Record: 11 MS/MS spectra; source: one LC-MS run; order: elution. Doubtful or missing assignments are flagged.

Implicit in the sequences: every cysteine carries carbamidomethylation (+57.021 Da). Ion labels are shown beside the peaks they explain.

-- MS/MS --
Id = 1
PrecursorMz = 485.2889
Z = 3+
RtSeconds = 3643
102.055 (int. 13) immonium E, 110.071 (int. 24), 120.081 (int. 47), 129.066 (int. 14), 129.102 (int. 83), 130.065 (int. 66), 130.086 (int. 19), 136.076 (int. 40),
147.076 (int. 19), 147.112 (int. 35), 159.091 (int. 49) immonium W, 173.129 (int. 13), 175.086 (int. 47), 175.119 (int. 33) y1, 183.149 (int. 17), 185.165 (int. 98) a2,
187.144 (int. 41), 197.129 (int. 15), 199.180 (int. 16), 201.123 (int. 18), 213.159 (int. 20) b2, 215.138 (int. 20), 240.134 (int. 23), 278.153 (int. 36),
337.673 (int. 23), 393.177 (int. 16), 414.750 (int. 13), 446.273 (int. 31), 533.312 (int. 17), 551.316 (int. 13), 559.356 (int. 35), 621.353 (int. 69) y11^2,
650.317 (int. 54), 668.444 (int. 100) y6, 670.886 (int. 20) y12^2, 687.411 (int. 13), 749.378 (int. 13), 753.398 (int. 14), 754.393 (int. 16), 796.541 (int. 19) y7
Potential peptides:
  LVGGW(+15.99)EKPIIIGR 35%

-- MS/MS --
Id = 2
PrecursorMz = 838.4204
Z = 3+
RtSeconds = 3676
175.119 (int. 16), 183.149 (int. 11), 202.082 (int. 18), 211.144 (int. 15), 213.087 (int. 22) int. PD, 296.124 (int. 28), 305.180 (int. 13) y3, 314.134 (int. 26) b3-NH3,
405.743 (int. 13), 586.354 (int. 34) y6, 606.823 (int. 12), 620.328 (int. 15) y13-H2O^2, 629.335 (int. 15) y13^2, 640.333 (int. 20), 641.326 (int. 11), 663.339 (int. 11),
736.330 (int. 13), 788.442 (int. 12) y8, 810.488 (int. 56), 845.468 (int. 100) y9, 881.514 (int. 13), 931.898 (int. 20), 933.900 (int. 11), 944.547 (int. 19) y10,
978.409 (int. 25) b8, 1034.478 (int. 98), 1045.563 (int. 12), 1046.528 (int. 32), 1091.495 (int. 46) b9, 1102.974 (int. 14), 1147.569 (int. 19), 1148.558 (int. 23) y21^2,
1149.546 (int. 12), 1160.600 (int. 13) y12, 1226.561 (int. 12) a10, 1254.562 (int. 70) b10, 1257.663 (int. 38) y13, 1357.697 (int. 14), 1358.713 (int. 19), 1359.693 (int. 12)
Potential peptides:
  KSDQFQEDLYPDTVGTTPALSAK with an M+2 precursor 90%
Calculated mass: 2510.2177 Da
Taxon: Nasonia vitripennis
Order not fixed by the main ion series: K1-S2, D3-D8, D12-T13, P18-L20, S21-K23

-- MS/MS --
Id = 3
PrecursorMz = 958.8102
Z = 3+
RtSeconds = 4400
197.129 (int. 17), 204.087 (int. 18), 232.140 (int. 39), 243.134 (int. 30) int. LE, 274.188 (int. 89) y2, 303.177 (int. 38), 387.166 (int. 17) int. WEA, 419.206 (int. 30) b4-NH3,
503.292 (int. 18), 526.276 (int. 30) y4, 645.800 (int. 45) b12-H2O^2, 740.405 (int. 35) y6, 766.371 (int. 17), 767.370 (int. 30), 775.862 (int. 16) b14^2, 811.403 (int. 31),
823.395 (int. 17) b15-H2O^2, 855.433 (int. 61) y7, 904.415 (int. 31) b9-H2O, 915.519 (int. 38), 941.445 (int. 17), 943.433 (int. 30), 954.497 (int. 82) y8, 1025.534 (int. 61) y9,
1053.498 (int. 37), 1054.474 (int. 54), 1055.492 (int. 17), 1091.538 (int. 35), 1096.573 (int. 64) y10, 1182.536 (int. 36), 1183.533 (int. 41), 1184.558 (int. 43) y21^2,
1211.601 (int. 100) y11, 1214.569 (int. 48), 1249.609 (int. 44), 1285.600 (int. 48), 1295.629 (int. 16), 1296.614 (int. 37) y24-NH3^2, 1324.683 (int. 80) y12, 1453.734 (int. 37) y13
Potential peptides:
  QHGLAGKN(+0.98)DWEALEIDAAVDTIHDVR 35%
  QHGLAGKNDWEALEIDAAVDTIHDVR with an M+1 precursor 35%
  Q(+0.98)HGLAGKNDWEALEIDAAVDTIHDVR 15%
Taxon: Nasonia vitripennis

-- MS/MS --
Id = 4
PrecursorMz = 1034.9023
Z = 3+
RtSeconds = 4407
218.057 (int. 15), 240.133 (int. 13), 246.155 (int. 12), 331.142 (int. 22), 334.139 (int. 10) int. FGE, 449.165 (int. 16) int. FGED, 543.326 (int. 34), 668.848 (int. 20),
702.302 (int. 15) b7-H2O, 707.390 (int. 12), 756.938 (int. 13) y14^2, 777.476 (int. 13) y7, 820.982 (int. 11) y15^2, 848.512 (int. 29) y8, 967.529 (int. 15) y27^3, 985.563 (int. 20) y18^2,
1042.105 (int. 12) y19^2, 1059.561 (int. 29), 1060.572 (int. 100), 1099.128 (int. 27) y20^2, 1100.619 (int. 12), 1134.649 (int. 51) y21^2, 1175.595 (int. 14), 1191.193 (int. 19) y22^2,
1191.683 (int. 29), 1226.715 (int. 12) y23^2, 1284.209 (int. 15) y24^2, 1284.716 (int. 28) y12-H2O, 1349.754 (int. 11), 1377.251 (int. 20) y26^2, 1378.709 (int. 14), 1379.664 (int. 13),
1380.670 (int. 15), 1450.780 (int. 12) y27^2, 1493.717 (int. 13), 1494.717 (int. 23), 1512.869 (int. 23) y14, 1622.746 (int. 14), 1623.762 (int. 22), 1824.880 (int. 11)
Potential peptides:
  SIFGEDALANLSIEKPLNKPDAPVVGHIR with an M+2 precursor 99%
Calculated mass: 3099.6717 Da
Taxon: Nasonia vitripennis
Order not fixed by the main ion series: S1-I2, G4-E5, S12-E14, P16-D21, P23-R29

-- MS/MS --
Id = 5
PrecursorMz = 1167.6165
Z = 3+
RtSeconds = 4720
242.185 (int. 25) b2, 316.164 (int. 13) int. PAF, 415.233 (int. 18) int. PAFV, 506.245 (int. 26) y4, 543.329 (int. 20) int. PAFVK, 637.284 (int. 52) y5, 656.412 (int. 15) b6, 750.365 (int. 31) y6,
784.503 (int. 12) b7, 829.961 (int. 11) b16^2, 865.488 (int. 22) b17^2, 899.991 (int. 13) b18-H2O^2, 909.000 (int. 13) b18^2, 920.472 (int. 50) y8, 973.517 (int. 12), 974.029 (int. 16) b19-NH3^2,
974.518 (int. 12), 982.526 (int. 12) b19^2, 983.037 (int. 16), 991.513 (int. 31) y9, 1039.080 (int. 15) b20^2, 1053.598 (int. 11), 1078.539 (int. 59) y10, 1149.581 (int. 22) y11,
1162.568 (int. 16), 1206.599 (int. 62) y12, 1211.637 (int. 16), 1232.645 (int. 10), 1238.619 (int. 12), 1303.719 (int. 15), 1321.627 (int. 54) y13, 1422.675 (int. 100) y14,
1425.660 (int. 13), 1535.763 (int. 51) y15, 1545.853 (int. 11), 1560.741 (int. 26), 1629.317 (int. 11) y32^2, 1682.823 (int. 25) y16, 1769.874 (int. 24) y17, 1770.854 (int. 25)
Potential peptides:
  LKPAFVKPYGTVTAANASFLTDGASAGLIMTEEK with an M+2 precursor 99%
Calculated mass: 3497.8116 Da
Taxon: Nasonia vitripennis
Order not fixed by the main ion series: L1-K2, P3-V6, P8-N16, G27-L28, T31-K34

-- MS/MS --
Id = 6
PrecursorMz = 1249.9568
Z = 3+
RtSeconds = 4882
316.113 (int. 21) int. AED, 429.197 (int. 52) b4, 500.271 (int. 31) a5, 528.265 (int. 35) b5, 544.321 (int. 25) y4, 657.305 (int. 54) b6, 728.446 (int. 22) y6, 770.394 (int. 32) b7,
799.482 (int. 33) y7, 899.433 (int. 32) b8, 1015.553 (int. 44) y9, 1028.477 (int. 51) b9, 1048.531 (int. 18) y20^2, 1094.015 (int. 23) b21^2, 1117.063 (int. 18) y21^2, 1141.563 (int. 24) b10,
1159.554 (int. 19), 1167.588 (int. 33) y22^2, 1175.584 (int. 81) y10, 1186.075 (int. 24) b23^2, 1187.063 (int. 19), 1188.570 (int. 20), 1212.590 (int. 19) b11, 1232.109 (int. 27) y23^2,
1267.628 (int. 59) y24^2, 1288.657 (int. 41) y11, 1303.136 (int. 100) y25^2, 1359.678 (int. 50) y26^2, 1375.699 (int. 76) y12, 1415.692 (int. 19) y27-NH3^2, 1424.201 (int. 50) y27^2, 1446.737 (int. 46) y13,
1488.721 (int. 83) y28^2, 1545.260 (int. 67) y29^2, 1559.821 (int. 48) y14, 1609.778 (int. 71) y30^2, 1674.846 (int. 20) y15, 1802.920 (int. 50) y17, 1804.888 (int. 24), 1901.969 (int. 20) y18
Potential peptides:
  LAEDVELEEIAAETHGHVGADLASLCSEAALQQIR with an M+2 precursor 99%
Calculated mass: 3744.8265 Da
Taxon: Nasonia vitripennis
Order not fixed by the main ion series: L1-D4, G16-H17, G19-A20, S27-E28, A30-L31, Q32-R35

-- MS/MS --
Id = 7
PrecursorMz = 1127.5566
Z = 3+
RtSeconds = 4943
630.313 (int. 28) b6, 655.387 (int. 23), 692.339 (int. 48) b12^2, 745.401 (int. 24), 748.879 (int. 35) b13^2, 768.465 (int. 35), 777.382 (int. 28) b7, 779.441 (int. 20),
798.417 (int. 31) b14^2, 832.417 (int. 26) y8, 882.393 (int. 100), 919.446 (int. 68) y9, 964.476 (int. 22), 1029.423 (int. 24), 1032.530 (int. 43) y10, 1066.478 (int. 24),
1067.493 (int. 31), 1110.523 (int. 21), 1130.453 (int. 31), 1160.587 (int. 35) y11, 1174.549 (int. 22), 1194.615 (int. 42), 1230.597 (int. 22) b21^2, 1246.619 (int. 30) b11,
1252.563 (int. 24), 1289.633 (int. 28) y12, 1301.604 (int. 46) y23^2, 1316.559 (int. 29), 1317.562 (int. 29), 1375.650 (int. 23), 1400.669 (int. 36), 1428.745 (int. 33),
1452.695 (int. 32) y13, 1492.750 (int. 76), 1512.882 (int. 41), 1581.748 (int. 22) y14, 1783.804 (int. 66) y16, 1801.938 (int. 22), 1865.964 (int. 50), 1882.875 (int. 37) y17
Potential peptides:
  KASVEDFPLCVHLVSDEYEQLSSEALEAGR with an M+2 precursor 90%
Calculated mass: 3377.6086 Da
Taxon: Nasonia vitripennis
Order not fixed by the main ion series: K1-D6, P8-V11, S15-D16, S23-R30

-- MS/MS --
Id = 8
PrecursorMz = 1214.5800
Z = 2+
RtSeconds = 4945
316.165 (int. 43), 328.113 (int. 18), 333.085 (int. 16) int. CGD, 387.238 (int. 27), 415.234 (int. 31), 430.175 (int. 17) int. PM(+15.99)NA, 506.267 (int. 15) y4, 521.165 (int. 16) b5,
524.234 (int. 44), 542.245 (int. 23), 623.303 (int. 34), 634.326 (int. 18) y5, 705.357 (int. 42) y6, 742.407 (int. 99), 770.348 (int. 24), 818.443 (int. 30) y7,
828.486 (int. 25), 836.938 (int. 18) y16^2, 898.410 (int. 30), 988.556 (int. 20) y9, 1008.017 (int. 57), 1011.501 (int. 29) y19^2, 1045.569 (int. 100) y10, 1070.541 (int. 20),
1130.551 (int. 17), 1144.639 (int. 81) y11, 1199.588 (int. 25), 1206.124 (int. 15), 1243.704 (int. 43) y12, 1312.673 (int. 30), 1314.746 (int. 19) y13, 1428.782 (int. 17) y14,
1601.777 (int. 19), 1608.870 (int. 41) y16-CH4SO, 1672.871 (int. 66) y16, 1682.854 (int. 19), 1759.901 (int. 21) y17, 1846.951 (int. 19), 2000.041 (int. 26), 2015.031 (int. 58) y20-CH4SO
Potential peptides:
  TSCGDFSPM(+15.99)NAVVGGIIAQEVMK with an M+1 precursor 98%
Calculated mass: 2426.1280 Da
Taxon: Nasonia vitripennis
Order not fixed by the main ion series: T1-G4, P8-M9, G15-I16, E20-K23

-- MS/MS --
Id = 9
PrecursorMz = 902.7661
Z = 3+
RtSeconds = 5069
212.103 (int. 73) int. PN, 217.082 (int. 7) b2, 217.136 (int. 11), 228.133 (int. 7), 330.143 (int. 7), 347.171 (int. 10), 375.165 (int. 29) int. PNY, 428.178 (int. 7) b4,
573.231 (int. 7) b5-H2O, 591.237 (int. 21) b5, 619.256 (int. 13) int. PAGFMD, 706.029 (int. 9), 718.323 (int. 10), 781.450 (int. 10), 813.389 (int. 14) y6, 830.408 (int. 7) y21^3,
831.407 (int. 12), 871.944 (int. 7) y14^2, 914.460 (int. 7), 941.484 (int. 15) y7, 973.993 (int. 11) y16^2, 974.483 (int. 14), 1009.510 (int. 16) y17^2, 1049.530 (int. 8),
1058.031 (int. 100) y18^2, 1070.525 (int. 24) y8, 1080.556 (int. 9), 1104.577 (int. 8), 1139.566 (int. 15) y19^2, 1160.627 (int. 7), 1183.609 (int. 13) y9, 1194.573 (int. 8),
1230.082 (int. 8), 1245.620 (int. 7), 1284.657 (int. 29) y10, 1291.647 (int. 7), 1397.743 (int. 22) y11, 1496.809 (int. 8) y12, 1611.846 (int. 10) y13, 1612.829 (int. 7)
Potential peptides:
  TDPNYPAGFMDVITIEKTNEFFR with an M+1 precursor 99%
Calculated mass: 2704.2843 Da
Taxon: Nasonia vitripennis
Order not fixed by the main ion series: T1-D2, P3-N4, G8-F9, T18-R23

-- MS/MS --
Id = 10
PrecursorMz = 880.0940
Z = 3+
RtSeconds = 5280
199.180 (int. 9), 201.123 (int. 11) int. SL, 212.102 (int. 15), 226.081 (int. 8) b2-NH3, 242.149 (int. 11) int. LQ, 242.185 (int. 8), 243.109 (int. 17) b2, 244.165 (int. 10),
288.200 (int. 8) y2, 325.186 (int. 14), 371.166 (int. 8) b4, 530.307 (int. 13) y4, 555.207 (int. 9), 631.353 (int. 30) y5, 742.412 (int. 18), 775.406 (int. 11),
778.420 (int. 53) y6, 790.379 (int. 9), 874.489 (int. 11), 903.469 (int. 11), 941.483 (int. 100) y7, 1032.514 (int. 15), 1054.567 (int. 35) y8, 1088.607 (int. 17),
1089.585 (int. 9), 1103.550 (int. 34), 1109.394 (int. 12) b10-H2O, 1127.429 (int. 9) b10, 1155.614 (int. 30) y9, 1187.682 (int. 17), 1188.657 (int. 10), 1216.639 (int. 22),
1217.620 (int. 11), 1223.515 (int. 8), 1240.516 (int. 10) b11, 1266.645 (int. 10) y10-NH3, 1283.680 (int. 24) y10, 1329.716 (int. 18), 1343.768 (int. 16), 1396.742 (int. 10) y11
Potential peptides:
  NQGATCYMNSLLQTLYFTNQLR with an M+2 precursor 99%
Calculated mass: 2635.2523 Da
Order not fixed by the main ion series: N1-Q2, G3-A4, T5-S10, N19-Q20, L21-R22

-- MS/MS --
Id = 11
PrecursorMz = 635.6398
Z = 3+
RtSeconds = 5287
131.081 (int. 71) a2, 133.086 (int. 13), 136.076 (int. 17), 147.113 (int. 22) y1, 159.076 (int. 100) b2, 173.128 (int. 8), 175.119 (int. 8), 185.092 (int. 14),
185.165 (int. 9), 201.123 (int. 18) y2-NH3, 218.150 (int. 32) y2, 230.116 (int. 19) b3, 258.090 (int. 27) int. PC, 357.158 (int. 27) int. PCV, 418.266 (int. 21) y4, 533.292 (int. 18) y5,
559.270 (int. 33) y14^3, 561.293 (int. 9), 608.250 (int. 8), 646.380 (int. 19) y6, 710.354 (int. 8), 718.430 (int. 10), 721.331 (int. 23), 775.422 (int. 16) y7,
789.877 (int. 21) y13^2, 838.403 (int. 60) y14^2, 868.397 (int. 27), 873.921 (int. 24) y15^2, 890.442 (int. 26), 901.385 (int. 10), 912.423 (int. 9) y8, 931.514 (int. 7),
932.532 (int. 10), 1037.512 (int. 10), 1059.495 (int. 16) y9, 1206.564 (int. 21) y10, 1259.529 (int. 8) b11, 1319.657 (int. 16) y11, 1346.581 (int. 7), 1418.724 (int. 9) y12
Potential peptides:
  SAAPCVLFFDELDSIAK with a sodium ion in place of a proton (+21.982 Da); the site is not settled 90%
Taxon: Nasonia vitripennis

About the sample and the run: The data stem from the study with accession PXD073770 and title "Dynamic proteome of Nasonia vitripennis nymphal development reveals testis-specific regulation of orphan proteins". Taxonomy: Nasonia vitripennis. The peptides come from proteins digested with trypsin. Mass spectrometer used: Q Exactive HF.